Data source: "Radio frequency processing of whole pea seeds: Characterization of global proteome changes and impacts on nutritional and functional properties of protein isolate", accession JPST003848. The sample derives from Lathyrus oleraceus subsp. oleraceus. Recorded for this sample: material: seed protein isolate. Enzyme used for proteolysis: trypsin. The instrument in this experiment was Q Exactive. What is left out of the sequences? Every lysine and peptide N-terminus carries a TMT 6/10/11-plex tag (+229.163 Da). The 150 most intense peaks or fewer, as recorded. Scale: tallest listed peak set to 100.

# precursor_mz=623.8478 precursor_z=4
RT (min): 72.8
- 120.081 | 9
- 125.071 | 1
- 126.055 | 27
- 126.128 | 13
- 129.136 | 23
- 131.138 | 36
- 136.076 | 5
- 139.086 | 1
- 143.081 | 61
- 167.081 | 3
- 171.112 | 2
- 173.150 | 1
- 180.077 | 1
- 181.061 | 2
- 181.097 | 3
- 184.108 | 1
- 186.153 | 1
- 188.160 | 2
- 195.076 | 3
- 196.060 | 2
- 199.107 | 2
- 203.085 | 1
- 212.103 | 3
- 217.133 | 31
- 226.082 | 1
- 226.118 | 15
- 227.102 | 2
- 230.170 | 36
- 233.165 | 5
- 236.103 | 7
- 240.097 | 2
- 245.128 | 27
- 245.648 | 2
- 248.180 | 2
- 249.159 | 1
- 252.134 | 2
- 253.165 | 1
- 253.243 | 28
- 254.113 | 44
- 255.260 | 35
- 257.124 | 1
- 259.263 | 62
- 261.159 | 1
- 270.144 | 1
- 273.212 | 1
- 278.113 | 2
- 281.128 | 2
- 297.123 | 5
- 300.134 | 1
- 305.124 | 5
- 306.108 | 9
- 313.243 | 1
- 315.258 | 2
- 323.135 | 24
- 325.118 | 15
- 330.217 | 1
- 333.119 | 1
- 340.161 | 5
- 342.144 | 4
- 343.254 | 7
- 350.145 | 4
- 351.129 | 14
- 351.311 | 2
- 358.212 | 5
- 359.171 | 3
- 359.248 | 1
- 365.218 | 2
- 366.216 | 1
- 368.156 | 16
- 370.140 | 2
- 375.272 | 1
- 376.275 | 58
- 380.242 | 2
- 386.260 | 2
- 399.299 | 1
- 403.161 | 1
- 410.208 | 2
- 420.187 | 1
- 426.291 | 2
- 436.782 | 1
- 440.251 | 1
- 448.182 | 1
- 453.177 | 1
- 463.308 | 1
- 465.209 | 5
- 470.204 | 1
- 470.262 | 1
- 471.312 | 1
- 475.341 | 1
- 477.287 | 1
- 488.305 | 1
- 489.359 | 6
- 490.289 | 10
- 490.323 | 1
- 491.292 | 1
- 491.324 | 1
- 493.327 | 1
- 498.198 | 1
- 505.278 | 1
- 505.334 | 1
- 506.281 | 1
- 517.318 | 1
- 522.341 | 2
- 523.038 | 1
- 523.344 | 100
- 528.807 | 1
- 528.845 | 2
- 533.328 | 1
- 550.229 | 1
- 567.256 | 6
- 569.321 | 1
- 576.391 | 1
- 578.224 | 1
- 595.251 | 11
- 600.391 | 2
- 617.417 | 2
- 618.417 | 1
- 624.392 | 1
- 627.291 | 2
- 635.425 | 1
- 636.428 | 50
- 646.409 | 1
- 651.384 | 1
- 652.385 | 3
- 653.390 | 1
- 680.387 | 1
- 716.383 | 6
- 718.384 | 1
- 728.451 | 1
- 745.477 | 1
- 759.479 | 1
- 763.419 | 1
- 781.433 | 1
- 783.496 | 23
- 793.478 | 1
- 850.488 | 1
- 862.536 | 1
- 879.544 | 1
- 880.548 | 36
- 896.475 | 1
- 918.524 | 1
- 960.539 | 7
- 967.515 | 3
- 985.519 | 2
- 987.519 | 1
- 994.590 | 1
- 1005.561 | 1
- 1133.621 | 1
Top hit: LM(+15.99)PEPTAVAMLYGQQQLK
Reliability: very likely, 90%
PTMs: oxidation on M2; Formula: C106[13C]8H188N24[15N]2O31S2; Intensity explained: 31%; Bond coverage: 8 of 17; Protein: Heat shock 70 kDa protein 8 (KIW84_065475, A0A9D5A9T4); Position in protein: 9-26; Protein's organism: Pisum sativum; Neutral mass: 2491.362 Da
Assigned peaks: y1 +K at 376.275, y2 +L at 489.359, y3 +Q at 617.417, y4 +Q at 745.477, b1 +L at 343.254, b2 +M(+15.99) at 490.289, b4 +PE at 716.383, b7 +PTA at 985.519, y1-NH3 at 359.248, y3-NH3 at 600.391, y4-NH3 at 728.451, y12-NH3++ at 781.433, b2-CH4SO at 426.291, b3-CH4SO at 523.344, b4-CH4SO at 652.385, b6-CH4SO at 850.488, b6-H2O at 896.475, b7-H2O at 967.515, a1 at 315.258, imm. Y at 136.076, tag ion at 230.170, tag reporter at 126.128, tag reporter at 129.136, tag reporter at 131.138, b2 isotope at 491.292, y3 isotope at 618.417, b4-CH4SO isotope at 653.390